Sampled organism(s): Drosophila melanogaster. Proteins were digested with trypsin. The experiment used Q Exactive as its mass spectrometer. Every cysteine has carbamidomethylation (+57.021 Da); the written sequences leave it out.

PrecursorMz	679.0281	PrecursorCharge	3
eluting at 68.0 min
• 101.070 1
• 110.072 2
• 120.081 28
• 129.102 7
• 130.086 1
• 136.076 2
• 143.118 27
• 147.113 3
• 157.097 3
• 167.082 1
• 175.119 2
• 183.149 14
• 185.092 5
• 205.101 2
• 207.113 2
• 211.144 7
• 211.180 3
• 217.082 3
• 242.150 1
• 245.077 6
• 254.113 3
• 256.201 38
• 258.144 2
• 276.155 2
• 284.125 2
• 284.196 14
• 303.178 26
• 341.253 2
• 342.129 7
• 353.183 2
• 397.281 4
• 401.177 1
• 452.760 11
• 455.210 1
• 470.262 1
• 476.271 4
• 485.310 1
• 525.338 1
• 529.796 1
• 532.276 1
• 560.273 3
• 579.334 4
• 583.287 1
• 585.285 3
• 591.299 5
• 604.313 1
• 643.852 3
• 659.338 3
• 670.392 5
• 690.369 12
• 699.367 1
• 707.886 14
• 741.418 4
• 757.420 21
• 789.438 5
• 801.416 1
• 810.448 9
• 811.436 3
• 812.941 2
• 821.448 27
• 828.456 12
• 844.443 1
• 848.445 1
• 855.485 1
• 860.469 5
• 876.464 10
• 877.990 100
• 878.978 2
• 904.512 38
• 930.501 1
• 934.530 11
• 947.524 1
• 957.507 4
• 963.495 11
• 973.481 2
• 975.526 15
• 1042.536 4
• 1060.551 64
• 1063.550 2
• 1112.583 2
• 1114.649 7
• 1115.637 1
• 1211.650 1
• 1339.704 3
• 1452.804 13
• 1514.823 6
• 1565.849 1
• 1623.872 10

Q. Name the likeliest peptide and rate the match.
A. {"KVIGSGQASFPSSVVDSIEK": 0.99}

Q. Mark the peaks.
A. y10 (1060.55), imm F (120.08), b10 (975.53), b9 (828.46), y6 (690.37), y9 (963.50), y8 (876.46), b9-H2O (810.45), b2-NH3 (211.14), y1-H2O (129.10), y7 (789.44), b7 (670.39), y5 (591.30), y4 (476.27), b8 (741.42), b10-H2O (957.51), y10-H2O (1042.54), y1 (147.11), PSSVVD internal (585.29), b9-NH3 (811.44), b3 (341.25), y2-H2O (258.14), y2 (276.16), imm Q (101.07), b5 (485.31), a10 (947.52), y11++ (604.31), PSSVV internal (470.26), y1-NH3 (130.09)

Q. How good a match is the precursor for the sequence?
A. Calc. m/z 679.0284, error -0.4 ppm.